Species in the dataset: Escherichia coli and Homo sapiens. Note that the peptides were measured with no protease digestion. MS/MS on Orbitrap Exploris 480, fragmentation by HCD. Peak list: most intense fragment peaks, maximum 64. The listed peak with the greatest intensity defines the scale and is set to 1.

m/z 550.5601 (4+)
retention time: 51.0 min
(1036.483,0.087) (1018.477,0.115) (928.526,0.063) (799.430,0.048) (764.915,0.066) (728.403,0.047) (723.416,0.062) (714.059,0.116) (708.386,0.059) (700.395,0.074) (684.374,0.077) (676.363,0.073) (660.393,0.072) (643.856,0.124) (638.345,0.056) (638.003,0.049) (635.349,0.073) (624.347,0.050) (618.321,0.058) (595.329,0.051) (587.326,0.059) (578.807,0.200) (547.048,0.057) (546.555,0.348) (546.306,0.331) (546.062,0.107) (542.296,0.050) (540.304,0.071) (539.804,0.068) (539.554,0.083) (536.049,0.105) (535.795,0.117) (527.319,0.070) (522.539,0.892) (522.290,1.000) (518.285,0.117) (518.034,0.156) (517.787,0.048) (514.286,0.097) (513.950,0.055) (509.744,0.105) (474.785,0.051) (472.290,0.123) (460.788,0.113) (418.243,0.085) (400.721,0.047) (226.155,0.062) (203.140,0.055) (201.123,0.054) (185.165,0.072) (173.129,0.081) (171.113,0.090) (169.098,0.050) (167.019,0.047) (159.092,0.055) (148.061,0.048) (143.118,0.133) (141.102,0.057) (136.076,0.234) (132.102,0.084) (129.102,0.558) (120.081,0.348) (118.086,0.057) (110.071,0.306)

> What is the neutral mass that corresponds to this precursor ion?
(m/z − 1.00728) × 4 = 2198.211 Da.

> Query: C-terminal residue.
Leucine or isoleucine, L/I.

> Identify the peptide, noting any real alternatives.
RRTKEEINELNRMIQRL
Probability: 99%

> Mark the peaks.
- 132.102: y1
- 400.721: b6 2+
- 513.950: b12 3+
- 514.286: b8 2+
- 546.062: precursor-H2O 4+
- 546.306: precursor-NH3 4+
- 546.555: precursor-NH3 4+ isotope
- 578.807: b9 2+
- 595.329: b14 3+
- 635.349: b10 2+
- 638.003: b15 3+
- 643.856: y10 2+
- 660.393: y5
- 700.395: y11 2+
- 764.915: y12 2+

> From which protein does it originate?
Keratin, type II cuticular Hb3 (KRT83, P78385, Homo sapiens), residues 321 to 337 (other genes whose proteins hold it: 4).

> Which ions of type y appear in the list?
y1, y5, y10, y11 and y12.

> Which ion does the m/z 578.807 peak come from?
m/z: 578.807 | Ion: b9 2+ | Description: the first 9 residues (RRTKEEINE), charge 2+